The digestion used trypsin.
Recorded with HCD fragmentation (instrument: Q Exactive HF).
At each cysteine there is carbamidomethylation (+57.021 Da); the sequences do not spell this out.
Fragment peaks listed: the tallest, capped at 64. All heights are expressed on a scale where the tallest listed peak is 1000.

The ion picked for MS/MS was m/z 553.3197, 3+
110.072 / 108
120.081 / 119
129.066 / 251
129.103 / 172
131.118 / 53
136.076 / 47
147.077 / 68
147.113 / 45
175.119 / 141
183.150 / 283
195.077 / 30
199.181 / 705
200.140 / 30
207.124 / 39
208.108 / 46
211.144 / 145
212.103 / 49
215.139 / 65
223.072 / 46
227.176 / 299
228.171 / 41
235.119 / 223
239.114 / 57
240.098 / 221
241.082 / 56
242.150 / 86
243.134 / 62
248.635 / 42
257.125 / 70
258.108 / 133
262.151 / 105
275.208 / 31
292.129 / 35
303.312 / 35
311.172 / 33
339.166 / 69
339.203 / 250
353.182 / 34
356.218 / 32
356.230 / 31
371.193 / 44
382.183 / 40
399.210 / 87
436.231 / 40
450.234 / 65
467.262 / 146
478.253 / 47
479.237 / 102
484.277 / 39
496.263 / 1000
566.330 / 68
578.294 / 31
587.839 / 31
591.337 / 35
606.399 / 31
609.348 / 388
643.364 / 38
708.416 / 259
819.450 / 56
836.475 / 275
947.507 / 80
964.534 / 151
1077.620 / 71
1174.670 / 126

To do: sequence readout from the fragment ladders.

The precursor m/z of 553.3197 at charge 3+ translates to a neutral mass of 1656.937 Da.

From the C-terminus, the y series, with water plus one proton (19.018) as its origin:
y1 175.119: +156.101 = R
y2 262.151: +87.032 = S
y3 399.210: +137.059 = H
y4 496.263: +97.053 = P
y5 609.348: +113.085 = L/I
y6 708.416: +99.068 = V
y7 836.475: +128.059 = Q
y8 964.534: +128.059 = Q
y9 1077.620: +113.086 = L/I
y10 1174.670: +97.050 = P
Last y ion to MH+: 483.27 = a stretch of undetermined residues

Start at 1.007 (a proton) and follow the b series from the N-terminus:
b2 227.176: +226.169 = possibly L/I + L/I
b3 356.218: +129.042 = E
b4 484.277: +128.059 = Q

Result: {226.169}EQPLQQVLPHSR, incomplete where a mass is shown. L = Leu or Ile.

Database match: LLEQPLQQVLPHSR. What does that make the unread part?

The gap of 226.169 is LL, calculated 226.168.
The peptide's calculated mass is 1656.931 Da.

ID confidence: near certain
What each peak is:
- y4, 496.26
- a2, 199.18
- y5, 609.35
- b2, 227.18
- internal PL-CO, 183.15
- y7, 836.48
- y6, 708.42
- internal QPL, 339.20
- internal PH, 235.12
- internal EQ-H2O, 240.10
- y8, 964.53
- internal QPLQ, 467.26
- internal PL, 211.14
- y1, 175.12
- internal EQ, 258.11
- y10, 1174.67
- imm. H, 110.07
- y2, 262.15
- y4-NH3, 479.24
- y3, 399.21
- internal LQ, 242.15
- y8-NH3, 947.51
- y9, 1077.62
- internal QQ, 257.13
- internal PLQQV, 566.33
- internal LE-CO, 215.14
- internal LE, 243.13
- y7-NH3, 819.45
- y4-H2O, 478.25
- internal LEQ, 371.19
- y4++, 248.64
- y3-NH3, 382.18
- b4, 484.28
- internal PH-CO, 207.12
- y5-H2O, 591.34
- internal LEQ-H2O, 353.18
- b3, 356.22
- y10++, 587.84